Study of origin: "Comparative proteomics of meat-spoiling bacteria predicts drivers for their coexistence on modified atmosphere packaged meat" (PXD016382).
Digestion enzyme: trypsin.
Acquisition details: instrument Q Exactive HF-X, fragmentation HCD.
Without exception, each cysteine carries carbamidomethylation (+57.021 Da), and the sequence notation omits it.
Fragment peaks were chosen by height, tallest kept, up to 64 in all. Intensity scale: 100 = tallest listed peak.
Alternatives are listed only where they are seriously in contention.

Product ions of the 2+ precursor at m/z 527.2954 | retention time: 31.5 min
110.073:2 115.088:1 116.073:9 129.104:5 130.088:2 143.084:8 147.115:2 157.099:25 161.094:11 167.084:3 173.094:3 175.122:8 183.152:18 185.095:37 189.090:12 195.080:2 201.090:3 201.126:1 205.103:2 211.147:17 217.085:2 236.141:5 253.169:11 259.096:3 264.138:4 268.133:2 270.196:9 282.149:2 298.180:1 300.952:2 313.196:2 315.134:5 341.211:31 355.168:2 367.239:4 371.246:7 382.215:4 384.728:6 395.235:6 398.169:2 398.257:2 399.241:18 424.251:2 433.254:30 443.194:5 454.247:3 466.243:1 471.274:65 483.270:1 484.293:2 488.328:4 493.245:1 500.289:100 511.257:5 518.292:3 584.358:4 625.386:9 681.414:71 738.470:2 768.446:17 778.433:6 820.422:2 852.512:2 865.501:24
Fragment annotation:
m/z 175.122: y1
m/z 471.274: y4
m/z 584.358: y5
m/z 681.414: y6
m/z 341.211: y6(2+)
m/z 768.446: y7
m/z 384.728: y7(2+)
m/z 865.501: y8
m/z 433.254: y8(2+)
m/z 189.090: b2
m/z 454.247: y4-NH3
m/z 424.251: y8-H2O(2+)
m/z 268.133: b3-H2O
m/z 355.168: b4-H2O
m/z 161.094: a2
m/z 518.292: precursor-H2O(2+)
m/z 157.099: internal-PS-CO
m/z 167.084: internal-PS-H2O
m/z 183.152: internal-PI-CO
m/z 185.095: internal-PS
m/z 211.147: internal-PI
m/z 264.138: internal-PSP-H2O
m/z 282.149: internal-PSP
m/z 298.180: internal-SPI
m/z 395.235: internal-PSPI
Suggested sequence: STPSPIPAQR [99%]
Modifications: none; Chemical formula: C45H76N14O15; Theoretical neutral mass: 1052.5615 Da; Explained intensity: 61%; Backbone bonds with an ion: 6 of 9; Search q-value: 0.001; Protein: DNA mismatch repair protein MutL (mutL, A0AAW9K099); Taxon: Carnobacterium maltaromaticum
Probably co-isolated: AENIHTIVR, 2+, precursor 526.80. Ions: b2 201.090, b3 315.134, y4 488.328, y5 625.386, y6 738.470, y7 852.512